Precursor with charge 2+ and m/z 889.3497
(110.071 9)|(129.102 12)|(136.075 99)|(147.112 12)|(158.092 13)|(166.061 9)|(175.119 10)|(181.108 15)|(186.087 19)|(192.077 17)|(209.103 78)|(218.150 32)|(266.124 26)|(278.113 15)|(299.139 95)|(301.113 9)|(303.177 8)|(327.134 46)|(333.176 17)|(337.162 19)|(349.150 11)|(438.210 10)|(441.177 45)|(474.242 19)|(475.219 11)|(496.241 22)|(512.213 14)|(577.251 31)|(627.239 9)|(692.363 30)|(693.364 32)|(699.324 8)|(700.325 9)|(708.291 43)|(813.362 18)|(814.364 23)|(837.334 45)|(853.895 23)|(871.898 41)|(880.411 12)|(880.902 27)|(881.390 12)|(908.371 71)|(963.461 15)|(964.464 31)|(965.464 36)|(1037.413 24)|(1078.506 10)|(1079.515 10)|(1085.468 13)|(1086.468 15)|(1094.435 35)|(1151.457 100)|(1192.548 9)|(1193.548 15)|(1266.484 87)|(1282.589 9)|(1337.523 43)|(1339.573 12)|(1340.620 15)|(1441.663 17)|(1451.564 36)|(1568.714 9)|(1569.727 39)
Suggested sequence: YYNADGGEAEMCGNGAR
Est. probability: 99%
Elemental formula: C71H104N22O28S2
Theoretical neutral mass: 1776.6832 Da
Error: +0.9 ppm
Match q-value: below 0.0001
From protein: Diaminopimelate epimerase (dapF, B2ULA2)
Protein's organism: Akkermansia muciniphila
Precursor neutral mass: 1776.685 Da
Matched peaks:
(110.071 9) <?>|(129.102 12) <?>|(136.075 99) <imm. Y>|(147.112 12) <?>|(158.092 13) <y1-NH3>|(166.061 9) <?>|(175.119 10) <y1>|(181.108 15) <?>|(186.087 19) <internal NA>|(192.077 17) <?>|(209.103 78) <?>|(218.150 32) <?>|(266.124 26) <?>|(278.113 15) <internal YN>|(299.139 95) <a2>|(301.113 9) <internal NAD>|(303.177 8) <y3>|(327.134 46) <b2>|(333.176 17) <?>|(337.162 19) <?>|(349.150 11) <internal YNA>|(438.210 10) <?>|(441.177 45) <b3>|(474.242 19) <y5>|(475.219 11) <?>|(496.241 22) <?>|(512.213 14) <b4>|(577.251 31) <y6>|(627.239 9) <b5>|(692.363 30) <?>|(693.364 32) <?>|(699.324 8) <?>|(700.325 9) <?>|(708.291 43) <y7>|(813.362 18) <?>|(814.364 23) <?>|(837.334 45) <y8>|(853.895 23) <?>|(871.898 41) <?>|(880.411 12) <?>|(880.902 27) <?>|(881.390 12) <?>|(908.371 71) <y9>|(963.461 15) <?>|(964.464 31) <?>|(965.464 36) <?>|(1037.413 24) <y10>|(1078.506 10) <?>|(1079.515 10) <?>|(1085.468 13) <?>|(1086.468 15) <?>|(1094.435 35) <y11>|(1151.457 100) <y12>|(1192.548 9) <?>|(1193.548 15) <?>|(1266.484 87) <y13>|(1282.589 9) <?>|(1337.523 43) <y14>|(1339.573 12) <?>|(1340.620 15) <?>|(1441.663 17) <?>|(1451.564 36) <y15>|(1568.714 9) <?>|(1569.727 39) <?>

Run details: The sample was prepared from Akkermansia muciniphila ATCC BAA-835. Recorded for this sample: strain: MucT (ATCC BAA-835); material: cells; medium: basal medium; treatment: vehicle control; time: 12 h. The proteins underwent trypsin digestion. Instrument: Orbitrap Exploris 480 (fragmentation by HCD).